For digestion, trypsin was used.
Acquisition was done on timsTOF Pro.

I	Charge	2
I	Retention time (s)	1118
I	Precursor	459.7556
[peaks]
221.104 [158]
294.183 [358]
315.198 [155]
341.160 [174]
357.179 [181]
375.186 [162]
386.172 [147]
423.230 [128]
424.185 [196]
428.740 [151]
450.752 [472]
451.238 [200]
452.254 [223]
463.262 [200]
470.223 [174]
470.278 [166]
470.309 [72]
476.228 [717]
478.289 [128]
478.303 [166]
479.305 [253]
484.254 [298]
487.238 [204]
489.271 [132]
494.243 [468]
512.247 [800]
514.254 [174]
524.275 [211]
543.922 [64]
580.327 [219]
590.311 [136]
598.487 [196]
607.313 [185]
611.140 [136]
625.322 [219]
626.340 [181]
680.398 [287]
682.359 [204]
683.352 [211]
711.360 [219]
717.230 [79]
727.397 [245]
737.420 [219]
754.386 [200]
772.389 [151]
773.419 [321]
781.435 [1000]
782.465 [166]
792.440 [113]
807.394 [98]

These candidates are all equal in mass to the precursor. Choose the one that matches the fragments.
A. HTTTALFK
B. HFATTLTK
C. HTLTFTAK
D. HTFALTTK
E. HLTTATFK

The peptide is HTTTALFK (A). Looking at matched b and y ions, we get 7 for A, 2 for B, 3 for C, 3 for D and 5 for E.

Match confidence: almost certain
Ions assigned:
221.10 → b2-H2O
294.18 → y2
375.19 → int(TTTA)
450.75 → precursor-H2O++
451.24 → precursor-NH3++
478.30 → y4
484.25 → a5
494.24 → b5-H2O
512.25 → b5
607.31 → b6-H2O
625.32 → b6
680.40 → y6
754.39 → b7-H2O
772.39 → b7
781.44 → y7